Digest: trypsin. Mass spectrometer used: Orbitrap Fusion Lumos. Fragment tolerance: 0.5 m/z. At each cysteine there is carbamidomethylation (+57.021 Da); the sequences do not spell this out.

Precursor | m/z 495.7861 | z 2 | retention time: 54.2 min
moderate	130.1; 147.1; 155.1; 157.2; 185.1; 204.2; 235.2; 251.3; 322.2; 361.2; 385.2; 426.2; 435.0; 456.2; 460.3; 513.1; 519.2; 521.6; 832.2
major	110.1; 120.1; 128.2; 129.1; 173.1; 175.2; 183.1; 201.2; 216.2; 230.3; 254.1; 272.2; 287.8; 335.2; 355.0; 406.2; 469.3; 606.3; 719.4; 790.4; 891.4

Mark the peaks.
y_1 +K = 147.1, y_2 +G = 204.2, y_3 +M = 335.2, y_4 +A = 406.2, y_5 +I = 519.2, y_6 +S = 606.3, y_7 +L = 719.4, y_8 +A = 790.4, y_9 +T = 891.4, b_2 +VT = 201.2, b_3 +A = 272.2, b_4 +L = 385.2, b_2-H2O = 183.1, b_3-H2O = 254.1, a_2 = 173.1

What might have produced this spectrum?
VTALSIAMGK
Chance of being right: 0.99

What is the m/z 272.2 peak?
Identity of m/z 272.2: b_3 - the first 3 residues (VTA), charge 1+.

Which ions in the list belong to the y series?
y1, y2, y3, y4, y5, y6, y7, y8 and y9.